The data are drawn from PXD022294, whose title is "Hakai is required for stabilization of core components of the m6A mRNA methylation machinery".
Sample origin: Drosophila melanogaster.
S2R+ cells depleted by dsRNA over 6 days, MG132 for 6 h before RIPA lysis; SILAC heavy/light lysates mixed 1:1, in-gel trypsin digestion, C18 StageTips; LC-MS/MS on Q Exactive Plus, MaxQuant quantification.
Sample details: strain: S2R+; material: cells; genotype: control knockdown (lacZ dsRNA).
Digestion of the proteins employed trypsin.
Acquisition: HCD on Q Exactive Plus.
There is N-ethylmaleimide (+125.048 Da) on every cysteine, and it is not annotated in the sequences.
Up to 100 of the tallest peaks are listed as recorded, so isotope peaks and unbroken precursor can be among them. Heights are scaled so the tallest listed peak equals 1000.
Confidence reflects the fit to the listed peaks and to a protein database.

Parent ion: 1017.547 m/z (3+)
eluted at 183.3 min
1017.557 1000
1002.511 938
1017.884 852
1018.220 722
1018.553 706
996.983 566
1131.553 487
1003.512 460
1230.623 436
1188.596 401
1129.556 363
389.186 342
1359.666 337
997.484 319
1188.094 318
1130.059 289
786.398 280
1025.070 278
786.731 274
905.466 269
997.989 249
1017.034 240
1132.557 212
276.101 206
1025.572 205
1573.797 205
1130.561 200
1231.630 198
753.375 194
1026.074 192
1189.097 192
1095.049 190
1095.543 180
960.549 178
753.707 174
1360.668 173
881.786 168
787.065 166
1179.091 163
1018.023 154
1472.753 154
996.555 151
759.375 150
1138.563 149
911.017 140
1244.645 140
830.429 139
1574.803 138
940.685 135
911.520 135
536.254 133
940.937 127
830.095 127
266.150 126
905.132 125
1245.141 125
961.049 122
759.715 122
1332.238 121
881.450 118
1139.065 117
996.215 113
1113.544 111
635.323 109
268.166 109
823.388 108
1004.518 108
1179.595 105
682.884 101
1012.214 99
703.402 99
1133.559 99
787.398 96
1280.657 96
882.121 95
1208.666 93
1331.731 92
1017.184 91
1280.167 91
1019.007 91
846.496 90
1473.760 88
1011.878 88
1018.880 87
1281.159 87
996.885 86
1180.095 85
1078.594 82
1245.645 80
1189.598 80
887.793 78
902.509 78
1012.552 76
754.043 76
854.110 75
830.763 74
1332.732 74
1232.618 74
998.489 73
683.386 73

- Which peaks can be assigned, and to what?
  - 703.402: y6
- 905.466: y8 +SD
- 1002.511: y9 +P
- 1131.553: y10 +E
- 1230.623: y11 +V
- 1359.666: y12 +E
- 1472.753: y13 +L
- 1573.797: y14 +T
- 1208.666: y22^2
- 1331.731: y24^2 +FV
- 276.101: b2 +M[+15.9949]Q
- 389.186: b3 +I
- 536.254: b4 +F
- 635.323: b5 +V
- 1078.594: b9
- 682.884: b12^2 +GKT
- 846.496: b15^2 +ITL
- 911.017: b16^2 +E
- 960.549: b17^2 +V
- 1025.070: b18^2 +E
- 1113.544: y10-18
- 902.509: b16-17^2
- 996.215: parent-64^3
- 1017.557: parent^3
- 683.386: b12^2 13C
- 911.520: b16^2 13C
- 961.049: b17^2 13C
- 996.555: parent-64^3 13C
- 996.885: parent-64^3 13C2
- 1003.512: y9 13C
- 1004.518: y9 13C2
- 1017.884: parent^3 13C
- 1018.220: parent^3 13C2
- 1018.553: parent^3 13C3
- 1025.572: b18^2 13C
- 1026.074: b18^2 13C2
- 1132.557: y10 13C
- 1133.559: y10 13C2
- 1231.630: y11 13C
- 1332.238: y24^2 13C
- 1332.732: y24^2 13C2
- 1360.668: y12 13C
- 1473.760: y13 13C
- 1574.803: y14 13C

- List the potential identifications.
  M[+15.9949]QIFVKTLTGKTITLEVEPSDTIENVK
Chance of being right: 0.99

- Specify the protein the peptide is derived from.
  Ubiquitin-ribosomal protein eL40 fusion protein (RpL40, P18101), residues 1 to 27; the same sequence is also encoded elsewhere (other genes: 9).